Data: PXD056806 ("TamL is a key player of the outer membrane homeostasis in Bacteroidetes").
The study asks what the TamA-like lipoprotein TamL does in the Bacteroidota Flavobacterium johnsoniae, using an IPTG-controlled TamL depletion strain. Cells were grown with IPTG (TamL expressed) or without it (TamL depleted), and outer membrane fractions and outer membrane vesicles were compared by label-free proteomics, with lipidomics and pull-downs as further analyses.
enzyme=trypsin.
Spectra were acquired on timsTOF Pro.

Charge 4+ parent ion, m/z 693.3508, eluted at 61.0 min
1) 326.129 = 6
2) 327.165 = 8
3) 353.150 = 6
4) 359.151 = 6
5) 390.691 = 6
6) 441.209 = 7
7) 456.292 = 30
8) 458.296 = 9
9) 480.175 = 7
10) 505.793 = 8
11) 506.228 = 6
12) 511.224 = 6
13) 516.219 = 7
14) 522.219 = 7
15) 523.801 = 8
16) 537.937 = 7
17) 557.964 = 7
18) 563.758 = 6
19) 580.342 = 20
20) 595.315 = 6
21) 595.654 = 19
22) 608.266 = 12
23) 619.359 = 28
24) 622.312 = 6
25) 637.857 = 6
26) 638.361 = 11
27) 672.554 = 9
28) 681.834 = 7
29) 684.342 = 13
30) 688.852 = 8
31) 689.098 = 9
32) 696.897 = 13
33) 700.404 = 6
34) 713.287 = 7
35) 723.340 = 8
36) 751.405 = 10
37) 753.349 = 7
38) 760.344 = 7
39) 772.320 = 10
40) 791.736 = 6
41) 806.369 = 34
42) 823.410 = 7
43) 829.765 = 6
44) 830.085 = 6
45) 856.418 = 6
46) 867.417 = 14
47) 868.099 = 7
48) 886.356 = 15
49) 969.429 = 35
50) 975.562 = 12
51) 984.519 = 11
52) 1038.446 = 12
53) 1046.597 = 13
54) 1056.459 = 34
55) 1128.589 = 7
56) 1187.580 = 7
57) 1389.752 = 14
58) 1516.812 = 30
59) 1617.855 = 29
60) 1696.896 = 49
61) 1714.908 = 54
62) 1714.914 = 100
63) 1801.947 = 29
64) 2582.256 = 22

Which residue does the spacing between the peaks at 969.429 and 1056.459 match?
Observed difference: 87.030. Matching residue: serine (S). Residue mass: 87.032.

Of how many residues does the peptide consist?
Length: 24 residues.

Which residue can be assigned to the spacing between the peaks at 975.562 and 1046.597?
The spacing comes out at 71.035. That corresponds to alanine (A), residue mass 71.037.

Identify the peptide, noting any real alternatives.
GLNDDKYYSPTQNDLAEVKYPLAR (99%)

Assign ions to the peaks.
327.165 (int(PTQ)), 441.209 (int(PTQN)), 456.292 (y4), 522.219 (int(DDKY)), 523.801 (y9²⁺), 580.342 (y10²⁺), 619.359 (y5), 622.312 (y21⁴⁺), 637.857 (y11²⁺), 688.852 (precursor-H2O⁴⁺), 689.098 (precursor-NH3⁴⁺), 806.369 (b7), 867.417 (y22³⁺), 969.429 (b8), 975.562 (y8), 1038.446 (b9-H2O), 1046.597 (y9), 1056.459 (b9), 1128.589 (y19²⁺), 1516.812 (y13), 1617.855 (y14), 1696.896 (y15-H2O), 1714.914 (y15), 1801.947 (y16), 2582.256 (y22-H2O)